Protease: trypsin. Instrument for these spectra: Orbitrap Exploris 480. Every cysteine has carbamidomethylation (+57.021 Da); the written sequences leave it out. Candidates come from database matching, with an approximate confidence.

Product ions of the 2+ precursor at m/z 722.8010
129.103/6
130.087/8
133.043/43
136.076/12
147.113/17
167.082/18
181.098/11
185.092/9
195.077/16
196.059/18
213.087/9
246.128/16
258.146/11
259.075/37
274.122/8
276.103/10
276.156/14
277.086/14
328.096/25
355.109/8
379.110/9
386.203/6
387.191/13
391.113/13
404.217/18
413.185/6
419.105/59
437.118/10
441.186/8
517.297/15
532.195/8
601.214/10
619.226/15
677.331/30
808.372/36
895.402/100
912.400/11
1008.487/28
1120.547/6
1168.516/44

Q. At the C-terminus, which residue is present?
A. It is lysine (K).

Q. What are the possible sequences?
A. {"EM[Oxidation]CLSMCLQEK": 0.99}

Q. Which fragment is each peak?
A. 129.103 y1-H2O, 130.087 y1-NH3, 133.043 Imm-C(cam), 147.113 y1, 213.087 b2-CH4SO, 246.128 internal CL-CO, 258.146 y2-H2O, 259.075 b2-H2O, 274.122 internal CL, 276.156 y2, 277.086 b2, 379.110 internal SMC, 386.203 y3-H2O, 387.191 y3-NH3, 404.217 y3, 419.105 b3-H2O, 437.118 b3, 517.297 y4, 532.195 b4-H2O, 619.226 b5-H2O, 677.331 y5, 808.372 y6, 895.402 y7, 1008.487 y8, 1168.516 y9

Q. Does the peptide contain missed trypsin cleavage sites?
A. None present.

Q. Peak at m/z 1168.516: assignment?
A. The ion y9 gives the peak at m/z 1168.516; it corresponds to the last 9 residues (CLSMCLQEK), charge 1+.

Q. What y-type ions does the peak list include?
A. y1, y2, y3, y4, y5, y6, y7, y8 and y9.